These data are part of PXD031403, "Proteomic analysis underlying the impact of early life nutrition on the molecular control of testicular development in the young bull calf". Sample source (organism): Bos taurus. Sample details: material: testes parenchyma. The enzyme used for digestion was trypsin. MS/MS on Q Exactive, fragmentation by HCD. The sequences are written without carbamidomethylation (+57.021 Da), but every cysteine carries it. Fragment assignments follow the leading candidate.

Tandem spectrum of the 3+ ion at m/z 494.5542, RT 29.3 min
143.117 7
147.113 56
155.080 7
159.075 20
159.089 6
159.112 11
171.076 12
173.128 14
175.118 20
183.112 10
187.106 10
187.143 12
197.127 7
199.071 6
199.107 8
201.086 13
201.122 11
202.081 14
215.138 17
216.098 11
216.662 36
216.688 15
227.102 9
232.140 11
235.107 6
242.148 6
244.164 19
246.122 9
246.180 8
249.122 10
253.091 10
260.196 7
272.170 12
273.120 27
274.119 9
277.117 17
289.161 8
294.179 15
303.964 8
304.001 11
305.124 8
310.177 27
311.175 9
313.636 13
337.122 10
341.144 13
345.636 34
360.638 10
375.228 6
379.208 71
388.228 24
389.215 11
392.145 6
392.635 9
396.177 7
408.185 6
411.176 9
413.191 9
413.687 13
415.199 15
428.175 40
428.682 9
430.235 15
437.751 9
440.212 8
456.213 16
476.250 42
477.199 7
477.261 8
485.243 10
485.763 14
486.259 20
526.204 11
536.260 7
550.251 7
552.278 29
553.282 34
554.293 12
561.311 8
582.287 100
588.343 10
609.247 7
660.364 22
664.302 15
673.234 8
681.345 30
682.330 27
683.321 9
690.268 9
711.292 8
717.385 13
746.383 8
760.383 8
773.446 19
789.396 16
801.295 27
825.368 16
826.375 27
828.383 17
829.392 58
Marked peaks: 147.113 y1 +K; 310.177 y2 +Y; 582.287 y5 +SNA; 274.119 b2 +SW; 411.176 b3 +H; 526.204 b4 +D; 673.234 b5 +M[Oxidation]; 337.122 b5 2+; 801.295 b6 +Q; 392.145 b6-H2O 2+; 392.635 b6-NH3 2+; 246.122 a2; 159.089 imm(W)
Likeliest peptide: SWHDM[Oxidation]QVSNAYK
ID confidence: 0.99
Monoisotopic mass: 1480.6405 Da
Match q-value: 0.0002
Protein: Tumor protein D52-like 2 (TPD52L2, Q3SYU8)
Residues: 96-107
Species: Bos taurus
Precursor neutral mass: 1480.641 Da
Order not fixed by the main ion series: S1-W2, S8-A10